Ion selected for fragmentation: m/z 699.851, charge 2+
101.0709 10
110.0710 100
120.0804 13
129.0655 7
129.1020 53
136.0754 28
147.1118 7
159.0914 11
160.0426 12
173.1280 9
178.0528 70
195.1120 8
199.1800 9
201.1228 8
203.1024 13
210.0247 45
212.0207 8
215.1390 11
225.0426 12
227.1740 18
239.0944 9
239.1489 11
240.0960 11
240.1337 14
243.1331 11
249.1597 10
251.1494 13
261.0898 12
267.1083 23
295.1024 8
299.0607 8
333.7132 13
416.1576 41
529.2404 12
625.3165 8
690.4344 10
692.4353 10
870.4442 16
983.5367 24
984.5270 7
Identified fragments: 416.1576 is y3 +HEM; 529.2404 is y4 +L; 870.4442 is b7; 983.5367 is b8 +L; 625.3165 is b10²⁺ +HE; 261.0898 is y2-H2O; 239.1489 is b2-H2O; 240.1337 is b2-NH3; 101.0709 is imm Q; 110.0710 is imm H
Suggested sequence: KQELEEILHEM (leaning)
Neutral mass: 1397.687 Da

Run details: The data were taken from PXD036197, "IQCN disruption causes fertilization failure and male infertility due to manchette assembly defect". Organism of origin: Mus musculus. The proteins had been digested by trypsin. Acquisition was done on Q Exactive HF. Multiply charged fragments may be listed at their singly charged m/z, since the data were charge-deconvoluted.